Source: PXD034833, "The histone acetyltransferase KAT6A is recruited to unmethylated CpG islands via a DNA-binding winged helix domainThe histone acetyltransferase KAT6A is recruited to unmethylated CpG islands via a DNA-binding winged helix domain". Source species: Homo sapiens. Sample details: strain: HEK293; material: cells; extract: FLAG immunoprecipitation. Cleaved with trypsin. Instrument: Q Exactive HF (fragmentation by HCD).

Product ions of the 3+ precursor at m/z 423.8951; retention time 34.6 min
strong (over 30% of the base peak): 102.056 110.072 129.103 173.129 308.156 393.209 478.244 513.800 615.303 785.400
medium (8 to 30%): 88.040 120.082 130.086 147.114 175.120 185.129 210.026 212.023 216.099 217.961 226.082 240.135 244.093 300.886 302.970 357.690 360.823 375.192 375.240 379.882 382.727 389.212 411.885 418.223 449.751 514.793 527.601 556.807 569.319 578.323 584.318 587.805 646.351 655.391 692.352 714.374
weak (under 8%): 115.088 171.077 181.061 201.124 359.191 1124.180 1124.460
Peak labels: 175.120 is y1 +R; 375.240 is y3 +TV; 478.244 is y4 +C; 615.303 is y5 +H; 308.156 is y5²⁺; 714.374 is y6 +V; 357.690 is y6²⁺; 393.209 is y7²⁺ +A; 449.751 is y8²⁺ +I; 513.800 is y9²⁺ +K; 578.323 is y10²⁺ +E; 244.093 is b2 +NE; 569.319 is y10-H2O²⁺; 226.082 is b2-H2O; 216.099 is a2; 418.223 is precursor-NH3³⁺; 173.129 is int(TV-CO); 185.129 is int(IA); 201.124 is int(TV); 102.056 is E immonium; 110.072 is H immonium
First choice: NEKIAVHCTVR
Confidence: 99%
Precursor error: -1.9 ppm
Intensity explained: 52%
Bonds covered: 9 of 10
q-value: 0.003
Protein's organism: Homo sapiens
Neutral mass: 1268.663 Da